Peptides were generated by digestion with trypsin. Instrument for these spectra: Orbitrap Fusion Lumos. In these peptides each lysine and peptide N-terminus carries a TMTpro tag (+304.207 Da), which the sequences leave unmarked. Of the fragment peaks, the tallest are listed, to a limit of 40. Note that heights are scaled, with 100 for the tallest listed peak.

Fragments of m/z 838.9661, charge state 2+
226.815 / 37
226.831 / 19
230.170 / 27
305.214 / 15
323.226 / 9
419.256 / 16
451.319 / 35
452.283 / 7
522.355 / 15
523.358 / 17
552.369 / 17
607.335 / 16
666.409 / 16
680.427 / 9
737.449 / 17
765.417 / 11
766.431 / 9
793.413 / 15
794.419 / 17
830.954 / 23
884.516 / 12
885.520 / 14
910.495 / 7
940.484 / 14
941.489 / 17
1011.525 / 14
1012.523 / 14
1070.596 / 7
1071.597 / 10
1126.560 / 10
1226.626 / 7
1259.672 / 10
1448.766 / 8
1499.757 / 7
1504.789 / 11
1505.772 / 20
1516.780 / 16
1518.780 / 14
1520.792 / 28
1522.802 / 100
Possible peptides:
1) NSTWFANTK | confident
Modifications: only the fixed ones
Molecular formula: C64[13C]14H119N15[15N]4O21
Calculated monoisotopic mass: 1675.9179 Da
Matched intensity: 35%
Bond coverage: 7 of 8
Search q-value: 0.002
Neutral mass: 1675.918 Da
Assigned peaks:
451.32 → y1
552.37 → y2
666.41 → y3
737.45 → y4
884.52 → y5
1070.60 → y6
419.26 → b1
607.34 → b3
793.41 → b4
940.48 → b5
1011.53 → b6
1226.63 → b8
765.42 → a4
305.21 → intact tag
885.52 → y5 iso1
1012.52 → b6 iso1